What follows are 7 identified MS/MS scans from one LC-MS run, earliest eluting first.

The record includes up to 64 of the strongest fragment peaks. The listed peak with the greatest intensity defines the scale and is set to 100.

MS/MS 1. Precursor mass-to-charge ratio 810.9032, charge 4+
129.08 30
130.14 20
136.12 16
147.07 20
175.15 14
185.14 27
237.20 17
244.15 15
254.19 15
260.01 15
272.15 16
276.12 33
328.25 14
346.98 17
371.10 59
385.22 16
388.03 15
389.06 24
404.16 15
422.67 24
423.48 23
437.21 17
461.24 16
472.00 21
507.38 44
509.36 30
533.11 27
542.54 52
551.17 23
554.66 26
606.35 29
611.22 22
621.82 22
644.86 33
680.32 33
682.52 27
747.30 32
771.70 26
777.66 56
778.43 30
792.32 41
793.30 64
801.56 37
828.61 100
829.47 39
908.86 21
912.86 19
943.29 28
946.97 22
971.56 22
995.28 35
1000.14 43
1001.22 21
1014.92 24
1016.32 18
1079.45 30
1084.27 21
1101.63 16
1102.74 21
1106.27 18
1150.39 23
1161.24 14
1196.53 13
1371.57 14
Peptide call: LASMPSGGAVAAAASGGSAAPAAGGSAAPAEEKKDEK, probability 90%
Elemental formula: C134H222N40O51S
Bond coverage: 16 of 36
Protein: Large ribosomal subunit protein P2 (rplp2.L, Q0IHG1)
Observed mass: 3239.584 Da
Identified fragments: y17^2 (828.61); b20^2 (793.30); b12^2 (507.38); y22^2 (1000.14); y13^2 (680.32); y2 (276.12); y1-18 (129.08); y24^2 (1079.45); y20^2 (943.29); b2 (185.14); y6^2 (389.06); y26^2 (1150.39); y21^2 (971.56); y33^3 (946.97); y1 (147.07); b23^2 (912.86); b4-18 (385.22); b3 (272.15); b3-18 (254.19); a3 (244.15); y32^2 (1371.57)

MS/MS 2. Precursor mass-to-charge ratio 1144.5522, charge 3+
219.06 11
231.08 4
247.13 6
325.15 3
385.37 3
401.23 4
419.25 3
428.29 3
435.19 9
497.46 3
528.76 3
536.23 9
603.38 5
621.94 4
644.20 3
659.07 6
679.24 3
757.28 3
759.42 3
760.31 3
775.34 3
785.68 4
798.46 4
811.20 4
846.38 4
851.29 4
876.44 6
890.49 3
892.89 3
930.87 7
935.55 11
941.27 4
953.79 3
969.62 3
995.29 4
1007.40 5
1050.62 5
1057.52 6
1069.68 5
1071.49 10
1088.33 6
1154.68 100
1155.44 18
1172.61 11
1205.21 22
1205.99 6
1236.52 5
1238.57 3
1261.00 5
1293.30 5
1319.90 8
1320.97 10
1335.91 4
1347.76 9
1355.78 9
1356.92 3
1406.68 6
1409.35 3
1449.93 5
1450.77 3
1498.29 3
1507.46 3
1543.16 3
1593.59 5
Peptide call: VFTADSTATETPPSGTPQGETALTPEENREGIK, probability 90%
Elemental formula: C145H231N39O57
Bond coverage: 9 of 32
Observed mass: 3430.635 Da
Identified fragments: y22^2 (1154.68); y23^2 (1205.21); y10 (1172.61); a2 (219.06); y9 (1071.49); y9^2 (536.23); y26^2 (1355.78); y20^2 (1057.52); b2 (247.13); b9-18 (876.44); y28^2 (1449.93); b4-18 (401.23); b8-18 (775.34); y29^2 (1507.46); y4-18 (428.29); b4 (419.25)

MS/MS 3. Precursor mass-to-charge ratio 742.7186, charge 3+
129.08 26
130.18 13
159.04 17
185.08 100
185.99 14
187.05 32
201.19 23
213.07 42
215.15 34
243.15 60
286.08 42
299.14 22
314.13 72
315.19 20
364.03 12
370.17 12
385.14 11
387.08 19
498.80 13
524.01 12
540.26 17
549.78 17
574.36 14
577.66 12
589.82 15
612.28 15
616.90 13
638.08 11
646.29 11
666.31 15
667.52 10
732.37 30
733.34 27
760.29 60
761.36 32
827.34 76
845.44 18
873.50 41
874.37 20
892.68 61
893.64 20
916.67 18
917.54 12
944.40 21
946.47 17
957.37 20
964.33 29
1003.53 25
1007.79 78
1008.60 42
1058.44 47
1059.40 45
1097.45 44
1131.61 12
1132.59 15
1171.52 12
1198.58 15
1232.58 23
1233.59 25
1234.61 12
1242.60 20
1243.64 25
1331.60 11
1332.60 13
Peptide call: LVTEMGTYVTQSALSSSRPAK, probability 99%
Elemental formula: C95H160N26O33S
Bond coverage: 10 of 20
Protein: Coatomer subunit beta (copb1.L, Q6GNR5)
Observed mass: 2225.134 Da
Identified fragments: a2 (185.08); y19^2 (1007.79); y16^2 (827.34); b3 (314.13); y17^2 (892.68); b2 (213.07); a3 (286.08); y7 or b7 (732.37); y1-18 (129.08); y10 (1003.53); y2-17 (201.19); y12 (1232.58); y18^2 (957.37); y3 (315.19); y8 (845.44); y5-18 (540.26); y13^2 (666.31); b11^2 (612.28); b5 (574.36); y12^2 (616.90); y11 (1131.61); y13 (1331.60)

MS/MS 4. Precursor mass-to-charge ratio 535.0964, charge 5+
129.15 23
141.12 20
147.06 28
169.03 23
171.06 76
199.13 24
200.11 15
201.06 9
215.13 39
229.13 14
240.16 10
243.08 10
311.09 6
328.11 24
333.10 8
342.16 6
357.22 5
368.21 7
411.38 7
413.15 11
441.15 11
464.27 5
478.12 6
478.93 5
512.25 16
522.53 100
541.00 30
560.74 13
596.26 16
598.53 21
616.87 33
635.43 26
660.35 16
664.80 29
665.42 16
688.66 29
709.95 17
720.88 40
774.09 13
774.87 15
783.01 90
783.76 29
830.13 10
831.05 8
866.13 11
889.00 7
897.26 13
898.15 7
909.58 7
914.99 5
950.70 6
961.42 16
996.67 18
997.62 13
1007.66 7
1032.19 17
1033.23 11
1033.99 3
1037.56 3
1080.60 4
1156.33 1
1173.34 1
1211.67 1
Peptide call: VVEIAPAAQLDPQLRDRLTHDSVK, probability 99%
Elemental formula: C116H195N35O37
Bond coverage: 13 of 23
Protein: Pyruvate carboxylase (LOC108715122, A0A1L8GCZ4)
Observed mass: 2670.446 Da
Identified fragments: y13^3 (522.53); y13^2 (783.01); a2 (171.06); y19^3 (720.88); y17^3 (664.80); y18^3 (688.66); y1 (147.06); b2 (199.13); b3 (328.11); y1-18 (129.15); y15^3 (598.53); y17^2 (996.67); y18^2 (1032.19); y16^2 (961.42); b5 (512.25); y2-17 (229.13); y14^3 (560.74); y13-18^2 (774.09); y15^2 (897.26); b4 (441.15); a4 (413.15); y3 (333.10); y8^2 (478.12); y19^2 (1080.60)

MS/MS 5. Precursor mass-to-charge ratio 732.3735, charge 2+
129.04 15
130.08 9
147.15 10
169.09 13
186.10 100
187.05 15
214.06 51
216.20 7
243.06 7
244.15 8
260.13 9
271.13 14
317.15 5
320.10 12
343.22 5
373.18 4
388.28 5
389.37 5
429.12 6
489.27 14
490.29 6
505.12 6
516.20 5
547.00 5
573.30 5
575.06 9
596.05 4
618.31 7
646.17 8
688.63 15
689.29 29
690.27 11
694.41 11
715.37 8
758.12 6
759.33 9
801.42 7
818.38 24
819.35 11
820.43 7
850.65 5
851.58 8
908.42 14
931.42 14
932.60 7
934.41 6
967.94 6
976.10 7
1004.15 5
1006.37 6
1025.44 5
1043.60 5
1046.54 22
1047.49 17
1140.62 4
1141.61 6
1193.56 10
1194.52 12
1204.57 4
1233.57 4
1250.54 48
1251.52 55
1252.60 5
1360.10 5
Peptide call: NVGFDIEAETAAVK, probability 99%
Elemental formula: C64H102N16O23
Bond coverage: 10 of 13
Observed mass: 1462.732 Da
Identified fragments: a2 (186.10); b2 (214.06); y12 (1250.54); y7 (689.29); y8 (818.38); y10 (1046.54); y10+i (1047.49); y1-18 (129.04); y9 (931.42); y5 (489.27); b3 (271.13); y8+i (819.35); y7+i (690.27); y1 (147.15); y11 (1193.56); b6 (646.17); y8-17 (801.42); y9+i (932.60); a3 (243.06); y5+i (490.29); a5 (505.12); y3 (317.15); y4 (388.28); b5-17 (516.20); y12-17 (1233.57)

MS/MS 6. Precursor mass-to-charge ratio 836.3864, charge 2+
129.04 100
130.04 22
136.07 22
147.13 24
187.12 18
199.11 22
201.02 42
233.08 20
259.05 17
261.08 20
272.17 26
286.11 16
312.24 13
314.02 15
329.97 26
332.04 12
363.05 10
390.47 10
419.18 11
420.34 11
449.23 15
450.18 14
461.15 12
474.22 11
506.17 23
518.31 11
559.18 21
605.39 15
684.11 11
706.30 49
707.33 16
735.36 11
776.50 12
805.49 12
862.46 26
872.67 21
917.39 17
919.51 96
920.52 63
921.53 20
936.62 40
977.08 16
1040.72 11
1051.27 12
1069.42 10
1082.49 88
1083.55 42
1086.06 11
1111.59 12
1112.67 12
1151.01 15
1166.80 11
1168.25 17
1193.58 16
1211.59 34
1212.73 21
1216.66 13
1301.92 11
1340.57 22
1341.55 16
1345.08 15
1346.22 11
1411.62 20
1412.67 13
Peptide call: EMAEEYGGVTVSFPR, probability 99%
Elemental formula: C73H110N18O25S
Bond coverage: 12 of 14
Protein: Vigilin (hdlbp.S, A0A1L8G4G8)
Observed mass: 1670.758 Da
Identified fragments: y9 (919.51); y10 (1082.49); y9+i (920.52); y6 (706.30); y10+i (1083.55); y11 (1211.59); y2 (272.17); y8 (862.46); y4 (506.17); y12 (1340.57); imm Y (136.07); y11+i (1212.73); b2 (261.08); y13 (1411.62); a2 (233.08); y6+i (707.33); y11-18 (1193.58); y12+i (1341.55); b3-18 (314.02); y5 (605.39); y13+i (1412.67); y7 (805.49); b3 (332.04); b4 (461.15); y3 (419.18)

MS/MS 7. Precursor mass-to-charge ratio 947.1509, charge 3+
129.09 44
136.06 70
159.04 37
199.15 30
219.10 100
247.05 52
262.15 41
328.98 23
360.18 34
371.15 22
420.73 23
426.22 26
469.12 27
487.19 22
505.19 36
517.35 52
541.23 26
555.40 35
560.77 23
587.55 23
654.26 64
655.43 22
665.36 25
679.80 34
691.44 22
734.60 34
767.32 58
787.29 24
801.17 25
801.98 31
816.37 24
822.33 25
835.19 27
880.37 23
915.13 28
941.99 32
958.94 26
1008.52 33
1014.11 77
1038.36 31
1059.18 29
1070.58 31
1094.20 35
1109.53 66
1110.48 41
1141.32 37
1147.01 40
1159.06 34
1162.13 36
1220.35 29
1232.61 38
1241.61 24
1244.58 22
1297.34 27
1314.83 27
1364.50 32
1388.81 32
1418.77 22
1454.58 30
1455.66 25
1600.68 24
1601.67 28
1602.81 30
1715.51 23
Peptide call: VFMGLSFKDENGEYLTQLIHDLAAK, probability 90%
Elemental formula: C129H199N31O39S
Bond coverage: 9 of 24
Observed mass: 2838.431 Da
Identified fragments: a2 (219.10); imm Y (136.06); y10 (1109.53); y6 (654.26); y7 (767.32); y5 (517.35); b2 (247.05); y1-18 (129.09); y10+i (1110.48); y20^2 (1147.01); b20^2 (1162.13); y10^2 (555.40); y9 (1008.52); b13 (1454.58); y23^2 (1297.34); b13+i (1455.66); y8 (880.37); y6+i (655.43)

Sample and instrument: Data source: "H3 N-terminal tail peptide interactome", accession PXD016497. Source organism: Xenopus laevis. Sample conditions: material: egg extract; extract: biotinylated H3.3 N-terminal tail peptide pull-down, streptavidin beads. The digest was prepared with trypsin. Acquisition: HCD on Orbitrap Fusion. MS2 resolution: low (0.5 m/z tolerance).